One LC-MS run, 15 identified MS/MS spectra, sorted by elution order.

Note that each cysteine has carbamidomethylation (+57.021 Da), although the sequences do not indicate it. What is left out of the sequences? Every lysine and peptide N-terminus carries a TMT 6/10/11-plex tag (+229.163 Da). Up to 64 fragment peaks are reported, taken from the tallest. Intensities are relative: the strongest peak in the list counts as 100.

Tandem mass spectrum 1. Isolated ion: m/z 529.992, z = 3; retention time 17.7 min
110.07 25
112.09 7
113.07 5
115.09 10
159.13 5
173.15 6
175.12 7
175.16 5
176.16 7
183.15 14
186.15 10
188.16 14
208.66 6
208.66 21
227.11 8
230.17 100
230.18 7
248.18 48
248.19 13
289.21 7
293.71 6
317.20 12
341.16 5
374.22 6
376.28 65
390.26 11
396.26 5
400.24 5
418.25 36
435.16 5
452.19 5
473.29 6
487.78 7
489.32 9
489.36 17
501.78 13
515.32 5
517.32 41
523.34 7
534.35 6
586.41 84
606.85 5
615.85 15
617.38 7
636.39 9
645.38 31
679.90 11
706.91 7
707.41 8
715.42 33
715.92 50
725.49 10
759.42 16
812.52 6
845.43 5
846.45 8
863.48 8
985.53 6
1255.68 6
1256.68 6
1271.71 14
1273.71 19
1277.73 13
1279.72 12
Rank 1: STVQNSRPIK (almost certain, 99%)
Precursor neutral mass: 1586.954 Da
Fragment ions: {"376.28": "y1", "489.36": "y2", "586.41": "y3", "293.71": "y3²⁺", "636.39": "y9²⁺", "317.20": "b1", "418.25": "b2", "517.32": "b3", "645.38": "b4", "759.42": "b5", "846.45": "b6", "501.78": "b7²⁺", "606.85": "b9²⁺", "725.49": "y4-NH3", "812.52": "y5-NH3", "400.24": "b2-H2O", "985.53": "b7-NH3", "289.21": "a1", "390.26": "a2", "489.32": "a3", "617.38": "a4", "112.09": "imm. R-NH3", "230.17": "whole tag"}

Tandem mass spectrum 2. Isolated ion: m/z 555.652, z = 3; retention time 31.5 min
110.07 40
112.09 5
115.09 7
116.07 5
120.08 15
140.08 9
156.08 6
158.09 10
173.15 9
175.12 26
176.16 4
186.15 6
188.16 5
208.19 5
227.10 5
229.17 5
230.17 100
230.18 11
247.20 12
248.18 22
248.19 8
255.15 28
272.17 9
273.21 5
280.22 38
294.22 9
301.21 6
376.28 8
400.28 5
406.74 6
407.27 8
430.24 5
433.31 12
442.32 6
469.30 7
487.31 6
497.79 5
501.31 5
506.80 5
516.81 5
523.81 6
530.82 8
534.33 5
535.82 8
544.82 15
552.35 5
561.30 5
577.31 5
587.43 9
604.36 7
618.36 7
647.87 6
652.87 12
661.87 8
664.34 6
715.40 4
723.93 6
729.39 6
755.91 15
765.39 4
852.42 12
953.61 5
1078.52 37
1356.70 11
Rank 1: KPESTSFSAPR (almost certain, 99%)
Precursor neutral mass: 1663.934 Da
Fragment ions: {"175.12": "y1", "272.17": "y2", "430.24": "y4", "577.31": "y5", "664.34": "y6", "765.39": "y7", "852.42": "y8", "1078.52": "y10", "587.43": "b1", "294.22": "b1²⁺", "407.27": "b3²⁺", "501.31": "b5²⁺", "544.82": "b6²⁺", "618.36": "b7²⁺", "661.87": "b8²⁺", "158.09": "y1-NH3", "255.15": "y2-NH3", "535.82": "b6-H2O²⁺", "652.87": "b8-H2O²⁺", "112.09": "imm. R-NH3", "120.08": "imm. F", "230.17": "whole tag"}

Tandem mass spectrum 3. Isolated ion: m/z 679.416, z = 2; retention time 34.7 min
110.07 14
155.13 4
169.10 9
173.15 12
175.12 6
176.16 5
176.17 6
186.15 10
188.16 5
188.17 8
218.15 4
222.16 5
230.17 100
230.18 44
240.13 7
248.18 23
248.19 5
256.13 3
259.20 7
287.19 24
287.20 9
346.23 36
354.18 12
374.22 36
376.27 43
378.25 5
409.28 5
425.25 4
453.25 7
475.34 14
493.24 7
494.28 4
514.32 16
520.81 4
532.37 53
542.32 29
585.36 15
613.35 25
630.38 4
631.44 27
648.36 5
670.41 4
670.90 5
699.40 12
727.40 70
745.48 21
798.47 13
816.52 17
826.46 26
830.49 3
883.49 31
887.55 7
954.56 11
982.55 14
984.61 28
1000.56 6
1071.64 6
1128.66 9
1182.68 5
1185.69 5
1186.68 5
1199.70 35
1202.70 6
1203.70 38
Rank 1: GSPAANVGVK (almost certain, 99%)
Precursor neutral mass: 1356.817 Da
Fragment ions: {"376.27": "y1", "475.34": "y2", "532.37": "y3", "631.44": "y4", "745.48": "y5", "816.52": "y6", "887.55": "y7", "984.61": "y8", "1071.64": "y9", "287.19": "b1", "374.22": "b2", "542.32": "b4", "613.35": "b5", "727.40": "b6", "826.46": "b7", "883.49": "b8", "982.55": "b9", "259.20": "a1", "346.23": "a2", "514.32": "a4", "585.36": "a5", "699.40": "a6", "798.47": "a7", "954.56": "a9", "670.41": "p-H2O²⁺", "670.90": "p-NH3²⁺", "169.10": "internal PA", "240.13": "internal PAA", "256.13": "internal SPA", "354.18": "internal PAAN", "453.25": "internal PAANV", "230.17": "whole tag"}

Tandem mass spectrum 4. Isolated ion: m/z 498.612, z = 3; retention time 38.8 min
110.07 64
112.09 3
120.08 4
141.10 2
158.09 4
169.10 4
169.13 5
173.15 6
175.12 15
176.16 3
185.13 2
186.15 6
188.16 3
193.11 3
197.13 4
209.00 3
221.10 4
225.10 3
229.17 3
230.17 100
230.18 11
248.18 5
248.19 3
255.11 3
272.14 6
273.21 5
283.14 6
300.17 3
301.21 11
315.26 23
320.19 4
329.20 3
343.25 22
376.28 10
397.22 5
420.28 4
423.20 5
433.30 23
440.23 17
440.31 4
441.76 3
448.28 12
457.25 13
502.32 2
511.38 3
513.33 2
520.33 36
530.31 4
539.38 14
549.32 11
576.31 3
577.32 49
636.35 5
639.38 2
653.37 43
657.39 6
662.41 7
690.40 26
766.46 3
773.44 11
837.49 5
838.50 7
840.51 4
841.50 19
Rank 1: AFELM(+15.99)HSGK (almost certain, 99%)
Precursor neutral mass: 1492.814 Da
Fragment ions: {"376.28": "y1", "433.30": "y2", "520.33": "y3", "657.39": "y4", "329.20": "y4²⁺", "301.21": "b1", "448.28": "b2", "577.32": "b3", "690.40": "b4", "502.32": "y3-H2O", "639.38": "y4-H2O", "320.19": "y4-H2O²⁺", "773.44": "b5-CH4SO", "273.21": "a1", "420.28": "a2", "549.32": "a3", "662.41": "a4", "110.07": "imm. H", "120.08": "imm. F", "230.17": "whole tag"}

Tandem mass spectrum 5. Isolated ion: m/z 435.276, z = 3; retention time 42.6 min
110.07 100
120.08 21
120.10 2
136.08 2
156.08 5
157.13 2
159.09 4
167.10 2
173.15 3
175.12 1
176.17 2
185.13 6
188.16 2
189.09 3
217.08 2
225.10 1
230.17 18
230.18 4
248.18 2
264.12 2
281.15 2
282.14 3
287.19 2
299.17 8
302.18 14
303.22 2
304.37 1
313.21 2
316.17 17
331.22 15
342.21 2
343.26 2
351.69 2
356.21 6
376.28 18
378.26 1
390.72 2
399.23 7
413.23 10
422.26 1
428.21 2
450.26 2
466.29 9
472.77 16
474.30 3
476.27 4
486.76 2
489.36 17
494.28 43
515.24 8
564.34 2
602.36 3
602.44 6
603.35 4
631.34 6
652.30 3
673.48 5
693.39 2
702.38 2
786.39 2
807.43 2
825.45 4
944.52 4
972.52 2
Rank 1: TYHALLK (almost certain, 99%)
Precursor neutral mass: 1302.806 Da
Fragment ions: {"376.28": "y1", "489.36": "y2", "602.44": "y3", "673.48": "y4", "331.22": "b1", "494.28": "b2", "631.34": "b3", "316.17": "b3²⁺", "702.38": "b4", "351.69": "b4²⁺", "476.27": "b2-H2O", "399.23": "b5-H2O²⁺", "303.22": "a1", "466.29": "a2", "603.35": "a3", "157.13": "internal AL-CO", "185.13": "internal AL", "110.07": "imm. H", "136.08": "imm. Y", "230.17": "whole tag"}

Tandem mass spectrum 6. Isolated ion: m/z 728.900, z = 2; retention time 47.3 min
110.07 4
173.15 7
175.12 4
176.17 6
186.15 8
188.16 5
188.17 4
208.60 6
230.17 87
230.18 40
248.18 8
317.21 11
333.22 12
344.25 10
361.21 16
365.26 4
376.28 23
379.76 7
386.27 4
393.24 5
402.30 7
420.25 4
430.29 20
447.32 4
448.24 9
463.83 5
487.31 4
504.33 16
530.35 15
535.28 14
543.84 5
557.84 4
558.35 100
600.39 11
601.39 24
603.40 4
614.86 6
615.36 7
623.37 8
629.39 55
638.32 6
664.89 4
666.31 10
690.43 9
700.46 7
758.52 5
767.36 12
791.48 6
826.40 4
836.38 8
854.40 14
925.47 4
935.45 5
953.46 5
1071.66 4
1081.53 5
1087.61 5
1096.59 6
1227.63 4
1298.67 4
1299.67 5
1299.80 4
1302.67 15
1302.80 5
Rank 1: MSSMTSVQK (almost certain, 99%)
Precursor neutral mass: 1455.785 Da
Fragment ions: {"376.28": "y1", "504.33": "y2", "603.40": "y3", "690.43": "y4", "791.48": "y5", "1096.59": "y8", "361.21": "b1", "448.24": "b2", "535.28": "b3", "666.31": "b4", "767.36": "b5", "854.40": "b6", "953.46": "b7", "1081.53": "b8", "487.31": "y2-NH3", "836.38": "b6-H2O", "935.45": "b7-H2O", "333.22": "a1", "420.25": "a2", "638.32": "a4", "826.40": "a6", "925.47": "a7", "230.17": "whole tag"}

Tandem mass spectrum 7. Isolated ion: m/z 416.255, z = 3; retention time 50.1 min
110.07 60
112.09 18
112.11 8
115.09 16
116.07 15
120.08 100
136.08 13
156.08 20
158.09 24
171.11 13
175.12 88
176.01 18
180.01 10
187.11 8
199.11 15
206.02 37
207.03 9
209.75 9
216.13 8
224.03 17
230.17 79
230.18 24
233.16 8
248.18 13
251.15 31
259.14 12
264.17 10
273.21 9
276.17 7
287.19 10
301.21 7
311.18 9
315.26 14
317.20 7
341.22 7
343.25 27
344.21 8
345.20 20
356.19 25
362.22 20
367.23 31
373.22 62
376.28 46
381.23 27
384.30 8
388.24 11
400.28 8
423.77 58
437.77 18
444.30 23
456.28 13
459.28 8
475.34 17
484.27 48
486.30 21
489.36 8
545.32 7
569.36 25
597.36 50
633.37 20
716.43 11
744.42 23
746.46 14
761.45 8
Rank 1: DRLFLPTR (almost certain, 99%)
Precursor neutral mass: 1245.743 Da
Fragment ions: {"175.12": "y1", "276.17": "y2", "373.22": "y3", "187.11": "y3²⁺", "486.30": "y4", "633.37": "y5", "746.46": "y6", "345.20": "b1", "251.15": "b2²⁺", "761.45": "b4", "381.23": "b4²⁺", "437.77": "b5²⁺", "158.09": "y1-NH3", "259.14": "y2-NH3", "356.19": "y3-NH3", "484.27": "b2-NH3", "597.36": "b3-NH3", "744.42": "b4-NH3", "317.20": "a1", "171.11": "internal PT-CO", "199.11": "internal PT", "112.09": "imm. R-NH3", "120.08": "imm. F", "230.17": "whole tag"}

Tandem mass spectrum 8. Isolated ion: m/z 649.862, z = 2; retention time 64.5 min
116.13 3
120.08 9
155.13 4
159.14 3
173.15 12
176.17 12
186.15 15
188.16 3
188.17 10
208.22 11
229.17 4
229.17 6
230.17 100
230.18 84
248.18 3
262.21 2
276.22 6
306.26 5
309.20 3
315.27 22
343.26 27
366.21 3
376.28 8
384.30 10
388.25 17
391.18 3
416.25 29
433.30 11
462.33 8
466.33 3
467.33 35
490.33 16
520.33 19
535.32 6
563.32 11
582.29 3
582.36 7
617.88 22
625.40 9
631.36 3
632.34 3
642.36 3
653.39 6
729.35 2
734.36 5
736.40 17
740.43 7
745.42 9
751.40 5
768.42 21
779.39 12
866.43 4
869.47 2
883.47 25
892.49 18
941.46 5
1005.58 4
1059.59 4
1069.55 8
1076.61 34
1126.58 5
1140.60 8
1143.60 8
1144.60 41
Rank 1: WFSESGK (almost certain, 98%)
Precursor neutral mass: 1297.709 Da
Fragment ions: {"376.28": "y1", "433.30": "y2", "520.33": "y3", "736.40": "y5", "883.47": "y6", "416.25": "b1", "563.32": "b2", "779.39": "b4", "866.43": "b5", "631.36": "y4-H2O", "632.34": "b3-H2O", "388.25": "a1", "535.32": "a2", "751.40": "a4", "120.08": "imm. F", "230.17": "whole tag"}

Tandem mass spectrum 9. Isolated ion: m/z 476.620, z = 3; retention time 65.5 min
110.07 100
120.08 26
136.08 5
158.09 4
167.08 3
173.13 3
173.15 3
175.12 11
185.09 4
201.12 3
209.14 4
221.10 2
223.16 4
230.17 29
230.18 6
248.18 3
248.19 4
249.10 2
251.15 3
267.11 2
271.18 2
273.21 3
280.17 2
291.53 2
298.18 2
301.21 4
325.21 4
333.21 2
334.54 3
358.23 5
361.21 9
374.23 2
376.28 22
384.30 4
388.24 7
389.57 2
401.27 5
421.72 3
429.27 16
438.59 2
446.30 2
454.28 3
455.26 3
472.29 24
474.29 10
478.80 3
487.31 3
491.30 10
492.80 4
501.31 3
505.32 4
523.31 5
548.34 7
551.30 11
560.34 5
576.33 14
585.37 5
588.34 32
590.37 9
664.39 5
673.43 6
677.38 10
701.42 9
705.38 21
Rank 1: MLNIHVDK (almost certain, 99%)
Precursor neutral mass: 1426.838 Da
Fragment ions: {"376.28": "y1", "491.30": "y2", "590.37": "y3", "361.21": "b1", "474.29": "b2", "588.34": "b3", "701.42": "b4", "333.21": "a1", "446.30": "a2", "560.34": "a3", "673.43": "a4", "110.07": "imm. H", "230.17": "whole tag"}
Probably co-isolated: AGAFEHLPSLR [z=3] - y1 175.12, b2 358.23, b3 429.27, y4 472.29, b4 576.33, y5 585.37, b5 705.38

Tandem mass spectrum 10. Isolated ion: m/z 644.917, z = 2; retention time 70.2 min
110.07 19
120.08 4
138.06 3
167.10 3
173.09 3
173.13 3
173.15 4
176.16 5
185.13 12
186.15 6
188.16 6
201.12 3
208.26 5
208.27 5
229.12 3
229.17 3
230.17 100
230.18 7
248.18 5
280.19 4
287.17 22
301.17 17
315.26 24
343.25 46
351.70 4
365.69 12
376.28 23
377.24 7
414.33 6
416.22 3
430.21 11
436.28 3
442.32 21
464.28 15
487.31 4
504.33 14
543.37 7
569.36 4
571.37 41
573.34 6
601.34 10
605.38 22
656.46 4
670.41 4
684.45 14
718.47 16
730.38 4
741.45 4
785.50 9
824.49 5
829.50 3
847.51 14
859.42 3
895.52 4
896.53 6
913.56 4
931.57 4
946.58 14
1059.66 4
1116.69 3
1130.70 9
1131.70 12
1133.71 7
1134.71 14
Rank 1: LVELTQK (almost certain, 99%)
Precursor neutral mass: 1287.819 Da
Fragment ions: {"376.28": "y1", "504.33": "y2", "605.38": "y3", "718.47": "y4", "847.51": "y5", "946.58": "y6", "343.25": "b1", "442.32": "b2", "571.37": "b3", "684.45": "b4", "785.50": "b5", "913.56": "b6", "487.31": "y2-NH3", "829.50": "y5-H2O", "896.53": "b6-NH3", "315.26": "a1", "414.33": "a2", "543.37": "a3", "656.46": "a4", "201.12": "internal VE-CO", "229.12": "internal VE", "230.17": "whole tag"}

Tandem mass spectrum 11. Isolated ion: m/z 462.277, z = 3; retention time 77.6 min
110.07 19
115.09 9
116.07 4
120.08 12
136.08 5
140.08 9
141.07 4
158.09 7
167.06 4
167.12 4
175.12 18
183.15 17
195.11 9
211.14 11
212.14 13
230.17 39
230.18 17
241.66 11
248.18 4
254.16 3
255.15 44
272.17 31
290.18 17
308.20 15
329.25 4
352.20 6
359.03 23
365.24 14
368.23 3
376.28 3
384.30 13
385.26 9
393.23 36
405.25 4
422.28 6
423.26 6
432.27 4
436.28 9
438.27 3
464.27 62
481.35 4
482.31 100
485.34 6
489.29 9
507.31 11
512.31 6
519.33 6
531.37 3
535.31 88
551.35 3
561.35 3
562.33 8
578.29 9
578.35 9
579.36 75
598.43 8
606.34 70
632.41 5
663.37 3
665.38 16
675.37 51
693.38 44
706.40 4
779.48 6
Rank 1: YAAASLPPLPR (almost certain, 99%)
Precursor neutral mass: 1383.809 Da
Fragment ions: {"175.12": "y1", "272.17": "y2", "385.26": "y3", "482.31": "y4", "241.66": "y4²⁺", "579.36": "y5", "290.18": "y5²⁺", "779.48": "y7", "393.23": "b1", "464.27": "b2", "535.31": "b3", "606.34": "b4", "693.38": "b5", "158.09": "y1-NH3", "254.16": "y2-H2O", "255.15": "y2-NH3", "368.23": "y3-NH3", "562.33": "y5-NH3", "675.37": "b5-H2O", "365.24": "a1", "436.28": "a2", "507.31": "a3", "578.35": "a4", "665.38": "a5", "167.12": "internal PP-CO", "183.15": "internal LP-CO", "195.11": "internal PP", "211.14": "internal LP", "308.20": "internal LPP", "405.25": "internal PPLP", "136.08": "imm. Y", "230.17": "whole tag"}

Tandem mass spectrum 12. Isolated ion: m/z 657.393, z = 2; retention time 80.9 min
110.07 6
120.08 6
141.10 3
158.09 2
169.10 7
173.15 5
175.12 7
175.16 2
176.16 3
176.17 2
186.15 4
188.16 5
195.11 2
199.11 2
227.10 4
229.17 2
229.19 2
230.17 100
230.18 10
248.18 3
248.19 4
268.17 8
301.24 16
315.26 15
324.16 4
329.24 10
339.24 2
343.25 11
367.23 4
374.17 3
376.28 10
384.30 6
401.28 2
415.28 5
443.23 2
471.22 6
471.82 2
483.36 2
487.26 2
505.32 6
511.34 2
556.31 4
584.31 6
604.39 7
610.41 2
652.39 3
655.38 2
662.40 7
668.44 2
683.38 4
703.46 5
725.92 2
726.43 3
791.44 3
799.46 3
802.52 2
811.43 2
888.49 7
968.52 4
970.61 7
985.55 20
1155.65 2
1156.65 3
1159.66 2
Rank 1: VPPEFLVQR (almost certain, 99%)
Precursor neutral mass: 1312.771 Da
Fragment ions: {"175.12": "y1", "662.40": "y5", "791.44": "y6", "888.49": "y7", "985.55": "y8", "329.24": "b1", "652.39": "b4", "799.46": "b5", "158.09": "y1-NH3", "968.52": "y8-NH3", "301.24": "a1", "324.16": "internal PPE", "374.17": "internal PEF", "471.22": "internal PPEF", "487.26": "internal PEFL", "584.31": "internal PPEFL", "683.38": "internal PPEFLV", "120.08": "imm. F", "230.17": "whole tag"}
Probably co-isolated: IPAVVVEK [z=2] - y1 376.28, y2 505.32, b3 511.34, y3 604.39, b4 610.41, y4 703.46, y5 802.52, y7 970.61

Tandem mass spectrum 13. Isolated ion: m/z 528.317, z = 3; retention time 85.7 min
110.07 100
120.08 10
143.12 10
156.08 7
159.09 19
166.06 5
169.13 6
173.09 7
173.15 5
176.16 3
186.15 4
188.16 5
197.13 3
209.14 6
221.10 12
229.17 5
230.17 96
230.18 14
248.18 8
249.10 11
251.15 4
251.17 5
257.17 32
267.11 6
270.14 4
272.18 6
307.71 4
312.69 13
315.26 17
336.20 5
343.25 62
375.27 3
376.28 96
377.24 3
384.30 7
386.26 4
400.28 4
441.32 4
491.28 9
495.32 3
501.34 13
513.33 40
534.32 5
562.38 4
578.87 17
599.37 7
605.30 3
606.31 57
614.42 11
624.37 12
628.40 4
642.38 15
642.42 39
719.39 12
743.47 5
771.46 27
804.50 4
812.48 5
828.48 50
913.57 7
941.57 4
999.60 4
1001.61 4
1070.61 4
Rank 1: LWIEGIEHK (almost certain, 99%)
Precursor neutral mass: 1581.929 Da
Fragment ions: {"376.28": "y1", "513.33": "y2", "257.17": "y2²⁺", "642.38": "y3", "812.48": "y5", "343.25": "b1", "642.42": "b3", "771.46": "b4", "828.48": "b5", "941.57": "b6", "1070.61": "b7", "495.32": "y2-H2O", "624.37": "y3-H2O", "312.69": "y3-H2O²⁺", "315.26": "a1", "501.34": "a2", "614.42": "a3", "743.47": "a4", "913.57": "a6", "249.10": "internal EH-H2O", "267.11": "internal EH", "110.07": "imm. H", "159.09": "imm. W", "230.17": "whole tag"}

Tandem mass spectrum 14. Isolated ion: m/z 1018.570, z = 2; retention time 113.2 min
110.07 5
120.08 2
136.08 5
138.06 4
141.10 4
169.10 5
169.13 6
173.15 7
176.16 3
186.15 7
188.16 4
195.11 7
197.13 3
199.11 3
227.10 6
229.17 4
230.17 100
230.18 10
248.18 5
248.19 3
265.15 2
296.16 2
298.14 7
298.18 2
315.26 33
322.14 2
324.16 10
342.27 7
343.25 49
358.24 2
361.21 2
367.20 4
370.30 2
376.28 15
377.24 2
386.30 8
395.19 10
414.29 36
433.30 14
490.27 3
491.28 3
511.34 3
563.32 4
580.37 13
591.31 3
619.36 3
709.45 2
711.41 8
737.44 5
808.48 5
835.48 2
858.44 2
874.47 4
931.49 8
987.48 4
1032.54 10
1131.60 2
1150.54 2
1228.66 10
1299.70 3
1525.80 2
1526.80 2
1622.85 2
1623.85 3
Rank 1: IAPPEAPVTGYMFGK (almost certain, 99%)
Precursor neutral mass: 2035.125 Da
Fragment ions: {"376.28": "y1", "433.30": "y2", "580.37": "y3", "711.41": "y4", "874.47": "y5", "931.49": "y6", "1032.54": "y7", "1131.60": "y8", "1228.66": "y9", "1299.70": "y10", "1525.80": "y12", "1622.85": "y13", "343.25": "b1", "414.29": "b2", "511.34": "b3", "737.44": "b5", "808.48": "b6", "315.26": "a1", "386.30": "a2", "709.45": "a5", "141.10": "internal AP-CO", "169.10": "internal AP", "169.13": "internal PV-CO", "195.11": "internal PP", "197.13": "internal PV", "199.11": "internal PE-CO", "227.10": "internal PE", "298.14": "internal PEA", "298.18": "internal PVT", "322.14": "internal TGY", "324.16": "internal PPE", "395.19": "internal APPE", "591.31": "internal PPEAPV", "120.08": "imm. F", "136.08": "imm. Y", "230.17": "whole tag", "1526.80": "y12 13C", "1623.85": "y13 13C"}

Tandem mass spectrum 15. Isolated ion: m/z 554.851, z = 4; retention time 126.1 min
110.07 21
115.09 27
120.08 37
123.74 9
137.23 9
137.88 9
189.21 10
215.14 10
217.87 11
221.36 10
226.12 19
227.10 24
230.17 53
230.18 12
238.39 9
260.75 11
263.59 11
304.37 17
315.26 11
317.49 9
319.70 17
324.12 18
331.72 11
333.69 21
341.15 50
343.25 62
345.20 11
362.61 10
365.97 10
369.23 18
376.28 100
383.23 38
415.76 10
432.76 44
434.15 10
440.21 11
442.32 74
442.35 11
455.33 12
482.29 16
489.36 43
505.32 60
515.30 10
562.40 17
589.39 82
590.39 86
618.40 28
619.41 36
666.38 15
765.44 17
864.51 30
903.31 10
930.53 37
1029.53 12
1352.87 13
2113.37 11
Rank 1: GHEIVVVVPEVNLLLK (highly likely, 90%)
Precursor neutral mass: 2215.375 Da
Fragment ions: {"376.28": "y1", "489.36": "y2", "1352.87": "y10", "666.38": "b4", "333.69": "b4²⁺", "765.44": "b5", "383.23": "b5²⁺", "864.51": "b6", "432.76": "b6²⁺", "482.29": "b7²⁺", "618.40": "y9-H2O²⁺", "440.21": "internal PEVN", "110.07": "imm. H", "230.17": "whole tag"}

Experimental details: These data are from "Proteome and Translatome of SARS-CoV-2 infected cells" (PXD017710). organism=Homo sapiens. Peptides were produced with trypsin as the protease. Which instrument and fragmentation? Q Exactive HF and HCD.